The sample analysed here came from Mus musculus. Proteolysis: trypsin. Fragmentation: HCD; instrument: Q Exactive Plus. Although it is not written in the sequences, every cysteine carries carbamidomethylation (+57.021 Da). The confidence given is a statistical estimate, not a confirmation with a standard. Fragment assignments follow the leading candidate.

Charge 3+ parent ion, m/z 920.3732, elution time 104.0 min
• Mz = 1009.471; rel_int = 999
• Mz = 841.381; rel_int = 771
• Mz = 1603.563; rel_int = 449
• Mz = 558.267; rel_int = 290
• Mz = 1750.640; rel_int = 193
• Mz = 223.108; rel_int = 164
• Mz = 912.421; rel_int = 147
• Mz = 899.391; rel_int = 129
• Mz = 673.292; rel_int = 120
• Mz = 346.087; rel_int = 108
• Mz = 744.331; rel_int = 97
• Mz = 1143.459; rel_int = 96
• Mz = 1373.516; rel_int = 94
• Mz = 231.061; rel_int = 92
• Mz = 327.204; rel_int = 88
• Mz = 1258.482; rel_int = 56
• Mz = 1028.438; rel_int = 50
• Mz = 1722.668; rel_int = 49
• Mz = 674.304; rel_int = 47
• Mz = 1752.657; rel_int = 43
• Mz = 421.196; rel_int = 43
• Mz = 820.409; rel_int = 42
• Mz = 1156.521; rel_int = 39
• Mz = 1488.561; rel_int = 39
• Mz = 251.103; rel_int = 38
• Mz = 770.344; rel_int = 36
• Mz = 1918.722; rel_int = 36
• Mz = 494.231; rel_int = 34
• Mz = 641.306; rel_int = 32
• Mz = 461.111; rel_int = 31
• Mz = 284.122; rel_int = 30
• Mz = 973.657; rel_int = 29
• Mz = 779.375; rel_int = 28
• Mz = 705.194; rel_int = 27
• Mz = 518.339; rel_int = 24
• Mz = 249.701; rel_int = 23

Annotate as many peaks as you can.
1009.471 (y9), 841.381 (y7), 1603.563 (b13), 558.267 (y4), 1750.640 (b14), 223.108 (a2), 912.421 (y8), 899.391 (b7), 673.292 (y5), 346.087 (int. DDD), 744.331 (y6), 1143.459 (b9), 1373.516 (b11), 231.061 (int. DD), 1258.482 (b10), 1028.438 (b8), 421.196 (y7(2+)), 1488.561 (b12), 251.103 (b2), 770.344 (b6), 1918.722 (b16), 494.231 (b4), 641.306 (b5), 461.111 (int. DDDD), 284.122 (int. PAD)

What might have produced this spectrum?
SYSRFEEEDDDDDFPAPADGYYR (prob. 99%)

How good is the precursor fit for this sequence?
The calculated m/z equals 920.3720; accordingly, the error equals +1.3 ppm.

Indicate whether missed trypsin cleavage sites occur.
Yes, 1; the enzyme did not cut after R4.

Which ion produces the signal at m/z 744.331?
At m/z 744.331: y6, corresponding to the last 6 residues (ADGYYR), charge 1+.

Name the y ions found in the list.
y4, y5, y6, y7, y8 and y9.